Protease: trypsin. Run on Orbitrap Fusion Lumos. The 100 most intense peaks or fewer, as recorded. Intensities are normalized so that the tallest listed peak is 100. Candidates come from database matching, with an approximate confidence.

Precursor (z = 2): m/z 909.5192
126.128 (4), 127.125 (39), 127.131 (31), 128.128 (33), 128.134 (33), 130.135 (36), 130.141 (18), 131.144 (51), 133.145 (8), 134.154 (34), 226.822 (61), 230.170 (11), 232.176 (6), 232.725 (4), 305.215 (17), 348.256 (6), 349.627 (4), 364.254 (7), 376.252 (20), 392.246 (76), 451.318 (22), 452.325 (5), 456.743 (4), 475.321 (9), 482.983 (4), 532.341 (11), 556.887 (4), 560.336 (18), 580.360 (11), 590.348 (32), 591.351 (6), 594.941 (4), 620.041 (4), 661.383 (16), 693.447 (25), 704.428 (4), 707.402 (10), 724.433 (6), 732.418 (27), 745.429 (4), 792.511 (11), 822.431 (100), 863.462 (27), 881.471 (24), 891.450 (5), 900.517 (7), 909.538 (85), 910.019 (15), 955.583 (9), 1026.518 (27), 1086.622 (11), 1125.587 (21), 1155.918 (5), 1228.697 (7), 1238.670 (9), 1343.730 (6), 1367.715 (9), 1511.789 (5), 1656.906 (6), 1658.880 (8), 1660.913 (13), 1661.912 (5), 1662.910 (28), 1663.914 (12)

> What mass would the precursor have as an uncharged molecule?
Subtract 1.00728 from the m/z and multiply the result by 2: 1817.024 Da.

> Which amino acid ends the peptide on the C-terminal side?
K, lysine.

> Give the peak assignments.
451.32 y1 +K(tmtpro) | 580.36 y2 +E | 693.45 y3 +L | 792.51 y4 +V | 955.58 y5 +Y | 1086.62 y6 +M | 1228.70 y8 +AA | 1343.73 y9 +D | 376.25 b1 +(tmtpro)-A | 475.32 b2 +V | 590.35 b3 +D | 661.38 b4 +A | 732.42 b5 +A | 863.46 b6 +M | 1026.52 b7 +Y | 1125.59 b8 +V | 1238.67 b9 +L | 1367.72 b10 +E | 348.26 a1 | 704.43 a5 | 900.52 parent-H2O++ | 305.22 tag ion | 126.13 reporter ion | 127.13 reporter ion | 127.13 reporter ion | 128.13 reporter ion | 128.13 reporter ion | 130.14 reporter ion | 130.14 reporter ion | 131.14 reporter ion | 133.15 reporter ion | 134.15 reporter ion | 452.33 y1 M+1 | 591.35 b3 M+1

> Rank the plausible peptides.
{"(tmtpro)-AVDAAMYVLEK(tmtpro)": "99%"}

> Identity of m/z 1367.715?
Identity of m/z 1367.715: b10 - the first 10 residues (AVDAAMYVLE), charge 1+.

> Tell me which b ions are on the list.
b1, b2, b3, b4, b5, b6, b7, b8, b9 and b10.

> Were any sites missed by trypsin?
No, none.